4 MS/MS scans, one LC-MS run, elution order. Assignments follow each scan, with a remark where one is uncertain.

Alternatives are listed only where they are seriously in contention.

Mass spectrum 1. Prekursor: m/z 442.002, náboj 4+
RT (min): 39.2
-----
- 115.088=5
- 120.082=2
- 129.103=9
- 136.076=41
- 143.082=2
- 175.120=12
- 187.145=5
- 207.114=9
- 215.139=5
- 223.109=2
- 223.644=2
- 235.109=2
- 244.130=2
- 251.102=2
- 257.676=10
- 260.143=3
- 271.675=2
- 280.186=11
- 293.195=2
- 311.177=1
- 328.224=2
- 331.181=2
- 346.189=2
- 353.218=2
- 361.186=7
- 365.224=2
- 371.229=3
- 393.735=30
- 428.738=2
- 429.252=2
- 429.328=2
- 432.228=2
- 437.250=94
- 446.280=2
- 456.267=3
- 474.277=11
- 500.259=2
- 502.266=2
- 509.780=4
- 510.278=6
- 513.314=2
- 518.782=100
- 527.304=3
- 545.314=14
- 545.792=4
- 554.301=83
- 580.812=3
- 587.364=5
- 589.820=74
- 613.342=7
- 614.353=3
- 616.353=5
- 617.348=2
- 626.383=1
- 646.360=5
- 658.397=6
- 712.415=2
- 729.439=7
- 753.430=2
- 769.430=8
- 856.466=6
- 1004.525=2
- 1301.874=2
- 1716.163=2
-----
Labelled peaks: 175.120 y1 +R, 393.735 y7(2+), 437.250 y8(2+) +S, 346.189 y9(3+) +Y, 554.301 y10(2+) +A, 589.820 y11(2+) +A, 646.360 y12(2+) +I, 753.430 y14(2+) +TL, 545.314 y15(3+) +K, 260.143 b2 +MK, 361.186 b3 +T, 474.277 b4 +L, 587.364 b5 +I, 658.397 b6 +A, 729.439 b7 +A, 365.224 b7(2+), 518.782 b10(2+) +YSG, 500.259 y4-NH3, 613.342 y5-NH3, 769.430 y7-NH3, 856.466 y8-NH3, 428.738 y8-NH3(2+), 545.792 y10-NH3(2+), 580.812 y11-H2O(2+), 456.267 b4-H2O, 712.415 b7-NH3, 509.780 b10-H2O(2+), 616.353 b12-NH3(2+), 446.280 a4, 115.088 int AA-CO, 143.082 int AA, 187.145 int TL-CO, 207.114 int AY-CO, 215.139 int TL, 223.109 int YS-CO, 235.109 int AY, 244.130 int SGV, 251.102 int YS, 328.224 int TLI, 136.076 immonium Y
Candidate peptides:
#1 MKTLIAAYSGVLRGER: 99%

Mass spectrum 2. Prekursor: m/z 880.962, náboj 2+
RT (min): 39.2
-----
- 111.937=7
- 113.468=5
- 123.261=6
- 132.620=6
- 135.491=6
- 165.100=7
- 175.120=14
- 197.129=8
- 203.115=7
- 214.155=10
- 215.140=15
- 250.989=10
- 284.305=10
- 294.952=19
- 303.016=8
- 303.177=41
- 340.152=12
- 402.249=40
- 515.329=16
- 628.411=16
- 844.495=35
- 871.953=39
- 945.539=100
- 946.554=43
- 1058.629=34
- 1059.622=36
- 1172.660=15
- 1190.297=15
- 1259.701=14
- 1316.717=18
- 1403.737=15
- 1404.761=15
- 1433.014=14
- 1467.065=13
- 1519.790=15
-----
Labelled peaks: 175.120 y1 +R, 303.177 y2 +Q, 402.249 y3 +V, 515.329 y4 +I, 628.411 y5 +L, 844.495 y7 +TD, 945.539 y8 +T, 1058.629 y9 +L, 1172.660 y10 +N, 1259.701 y11 +S, 1316.717 y12 +G, 1403.737 y13 +S, 340.152 b3-H2O, 215.140 a2, 871.953 p-H2O(2+)
Candidate peptides:
#1 Q(deam)IDSGSNLTTDLIVQR: 55%
#2 QIDSGSNLTTDLIVQR isolated at M+1: 45%
A deamidated peptide is hard to tell from a heavier isotope of the unmodified one.

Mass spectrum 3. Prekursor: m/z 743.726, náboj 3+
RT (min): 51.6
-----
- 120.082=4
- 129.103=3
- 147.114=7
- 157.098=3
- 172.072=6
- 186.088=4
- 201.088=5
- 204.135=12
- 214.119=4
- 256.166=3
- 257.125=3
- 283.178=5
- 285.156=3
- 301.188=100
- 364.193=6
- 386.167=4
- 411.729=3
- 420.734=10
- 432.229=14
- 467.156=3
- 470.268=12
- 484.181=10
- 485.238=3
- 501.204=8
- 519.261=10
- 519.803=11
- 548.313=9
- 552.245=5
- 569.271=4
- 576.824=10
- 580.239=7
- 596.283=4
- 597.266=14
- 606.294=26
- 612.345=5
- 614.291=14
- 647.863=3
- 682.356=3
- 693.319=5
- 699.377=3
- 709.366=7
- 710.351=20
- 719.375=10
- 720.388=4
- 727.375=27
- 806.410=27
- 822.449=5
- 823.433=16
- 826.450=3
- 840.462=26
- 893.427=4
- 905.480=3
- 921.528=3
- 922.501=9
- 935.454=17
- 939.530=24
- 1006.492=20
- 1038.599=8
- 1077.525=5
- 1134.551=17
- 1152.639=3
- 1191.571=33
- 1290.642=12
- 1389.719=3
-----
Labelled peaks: 147.114 y1 +K, 204.135 y2 +G, 301.188 y3 +P, 432.229 y4 +M, 519.261 y5 +S, 606.294 y6 +S, 719.375 y7 +L, 806.410 y8 +S, 935.454 y9 +E, 1006.492 y10 +A, 1077.525 y11 +A, 1134.551 y12 +G, 1191.571 y13 +G, 596.283 y13(2+), 1290.642 y14 +V, 1389.719 y15 +V, 172.072 b2 +NG, 501.204 b6, 614.291 b7 +I, 727.375 b8 +I, 840.462 b9 +I, 939.530 b10 +V, 1038.599 b11 +V, 1152.639 b13 +GG, 129.103 y1-H2O, 283.178 y3-H2O, 484.181 b6-NH3, 597.266 b7-NH3, 709.366 b8-H2O, 710.351 b8-NH3, 822.449 b9-H2O, 823.433 b9-NH3, 922.501 b10-NH3, 699.377 a8, 157.098 int VG, 186.088 int NA, 201.088 int AE, 214.119 int VGG, 256.166 int VVG, 257.125 int GGAA, 285.156 int VGGA
Candidate peptides:
#1 NGSGNAIIIVVGGAAESLSSMPGK: 99%

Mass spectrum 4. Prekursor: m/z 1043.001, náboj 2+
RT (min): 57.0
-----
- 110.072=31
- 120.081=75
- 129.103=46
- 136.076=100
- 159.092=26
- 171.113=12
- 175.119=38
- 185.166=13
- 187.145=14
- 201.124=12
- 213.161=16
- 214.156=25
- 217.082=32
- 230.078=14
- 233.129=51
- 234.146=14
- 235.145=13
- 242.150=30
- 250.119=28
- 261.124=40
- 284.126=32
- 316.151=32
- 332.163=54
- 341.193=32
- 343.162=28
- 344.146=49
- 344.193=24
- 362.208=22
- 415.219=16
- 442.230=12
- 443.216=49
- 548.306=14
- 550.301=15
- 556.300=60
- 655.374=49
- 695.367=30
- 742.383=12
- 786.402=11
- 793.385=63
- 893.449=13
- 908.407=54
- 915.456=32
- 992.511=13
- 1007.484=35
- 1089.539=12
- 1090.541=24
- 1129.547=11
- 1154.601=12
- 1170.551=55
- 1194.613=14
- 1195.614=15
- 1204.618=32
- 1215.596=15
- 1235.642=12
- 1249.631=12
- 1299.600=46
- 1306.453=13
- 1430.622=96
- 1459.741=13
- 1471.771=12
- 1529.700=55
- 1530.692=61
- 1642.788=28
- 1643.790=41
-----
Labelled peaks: 175.119 y1 +R, 550.301 y4 +LFD, 793.385 y7 +GGE, 908.407 y8 +D, 1007.484 y9 +V, 1170.551 y10 +Y, 1299.600 y11 +E, 1430.622 y12 +M, 1529.700 y13 +V, 1642.788 y14 +L, 344.146 b3 +N(deam)DI, 443.216 b4 +V, 556.300 b5 +L, 655.374 b6 +V, 786.402 b7 +M, 915.456 b8 +E, 316.151 a3, 415.219 a4, 185.166 int IV-CO, 213.161 int IV, 230.078 int DGG, 120.081 immonium F, 136.076 immonium Y, 1530.692 y13 iso1, 1643.790 y14 iso1
Candidate peptides:
#1 N(deam)DIVLVMEYVDGGELFDR: 99%

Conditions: The sample was prepared from Homo sapiens. Protein digestion was performed with trypsin. The experiment used HCD for fragmentation.